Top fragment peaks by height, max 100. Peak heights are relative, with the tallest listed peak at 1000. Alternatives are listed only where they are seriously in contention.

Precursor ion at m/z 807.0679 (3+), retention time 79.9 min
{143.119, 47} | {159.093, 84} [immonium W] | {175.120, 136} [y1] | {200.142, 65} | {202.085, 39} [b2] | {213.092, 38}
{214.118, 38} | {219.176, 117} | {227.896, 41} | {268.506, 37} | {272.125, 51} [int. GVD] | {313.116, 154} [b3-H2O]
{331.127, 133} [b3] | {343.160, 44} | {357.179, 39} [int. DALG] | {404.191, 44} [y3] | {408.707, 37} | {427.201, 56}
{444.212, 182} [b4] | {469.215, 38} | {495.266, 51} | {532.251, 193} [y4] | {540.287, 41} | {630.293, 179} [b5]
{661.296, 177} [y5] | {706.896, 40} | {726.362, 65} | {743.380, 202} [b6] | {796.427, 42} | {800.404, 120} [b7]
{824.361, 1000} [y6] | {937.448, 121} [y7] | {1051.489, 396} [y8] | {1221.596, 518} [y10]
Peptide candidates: {"(cam)-GSELWLGVDALGLNIYEQNDR": "70%"}

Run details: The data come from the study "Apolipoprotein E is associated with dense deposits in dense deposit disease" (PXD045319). The sample material stems from Homo sapiens. The sample: material: laser-microdissected glomeruli (FFPE kidney biopsy); clinical group: C3 glomerulonephritis. The proteins had been digested by trypsin.